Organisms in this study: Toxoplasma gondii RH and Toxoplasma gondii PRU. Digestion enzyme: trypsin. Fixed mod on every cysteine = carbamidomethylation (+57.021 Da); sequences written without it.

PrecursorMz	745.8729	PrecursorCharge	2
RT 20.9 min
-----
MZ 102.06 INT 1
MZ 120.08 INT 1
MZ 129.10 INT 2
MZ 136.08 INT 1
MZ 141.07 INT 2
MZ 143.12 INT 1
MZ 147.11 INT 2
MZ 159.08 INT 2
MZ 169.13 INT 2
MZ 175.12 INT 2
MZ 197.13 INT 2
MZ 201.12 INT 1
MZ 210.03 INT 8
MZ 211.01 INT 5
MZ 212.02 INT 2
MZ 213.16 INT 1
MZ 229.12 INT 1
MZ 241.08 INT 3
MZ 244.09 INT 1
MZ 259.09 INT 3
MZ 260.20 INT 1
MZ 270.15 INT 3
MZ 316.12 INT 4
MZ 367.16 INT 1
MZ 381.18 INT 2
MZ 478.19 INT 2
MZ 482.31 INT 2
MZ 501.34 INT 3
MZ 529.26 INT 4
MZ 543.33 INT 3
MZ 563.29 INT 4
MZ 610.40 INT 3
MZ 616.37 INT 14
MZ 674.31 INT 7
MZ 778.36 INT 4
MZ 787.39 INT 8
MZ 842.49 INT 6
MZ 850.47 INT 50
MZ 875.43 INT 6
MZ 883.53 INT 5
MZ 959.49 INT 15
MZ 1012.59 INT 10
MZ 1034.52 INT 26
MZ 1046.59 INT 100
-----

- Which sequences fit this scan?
  GEEEPVSFDQILK (0.99)

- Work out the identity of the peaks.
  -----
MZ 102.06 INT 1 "Imm-E"
MZ 120.08 INT 1 "Imm-F"
MZ 129.10 INT 2 "y1-H2O"
MZ 136.08 INT 1 "?"
MZ 141.07 INT 2 "?"
MZ 143.12 INT 1 "?"
MZ 147.11 INT 2 "y1"
MZ 159.08 INT 2 "a2"
MZ 169.13 INT 2 "internal-PV-CO"
MZ 175.12 INT 2 "?"
MZ 197.13 INT 2 "internal-PV"
MZ 201.12 INT 1 "?"
MZ 210.03 INT 8 "?"
MZ 211.01 INT 5 "?"
MZ 212.02 INT 2 "?"
MZ 213.16 INT 1 "?"
MZ 229.12 INT 1 "?"
MZ 241.08 INT 3 "internal-EE-H2O"
MZ 244.09 INT 1 "internal-DQ"
MZ 259.09 INT 3 "internal-EE"
MZ 260.20 INT 1 "y2"
MZ 270.15 INT 3 "?"
MZ 316.12 INT 4 "b3"
MZ 367.16 INT 1 "?"
MZ 381.18 INT 2 "?"
MZ 478.19 INT 2 "internal-SFDQ"
MZ 482.31 INT 2 "?"
MZ 501.34 INT 3 "y4"
MZ 529.26 INT 4 "?"
MZ 543.33 INT 3 "?"
MZ 563.29 INT 4 "?"
MZ 610.40 INT 3 "?"
MZ 616.37 INT 14 "y5"
MZ 674.31 INT 7 "internal-PVSFDQ"
MZ 778.36 INT 4 "?"
MZ 787.39 INT 8 "?"
MZ 842.49 INT 6 "?"
MZ 850.47 INT 50 "y7"
MZ 875.43 INT 6 "?"
MZ 883.53 INT 5 "?"
MZ 959.49 INT 15 "?"
MZ 1012.59 INT 10 "?"
MZ 1034.52 INT 26 "?"
MZ 1046.59 INT 100 "y9"
-----

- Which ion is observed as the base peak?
  m/z 1046.59 is identified as y9, representing the last 9 residues (PVSFDQILK), charge 1+.

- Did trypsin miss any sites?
  None were missed.

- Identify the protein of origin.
  Ribonucleoside-diphosphate reductase (BN1205_013310, B9PYC5, Toxoplasma gondii), residues 67 to 79.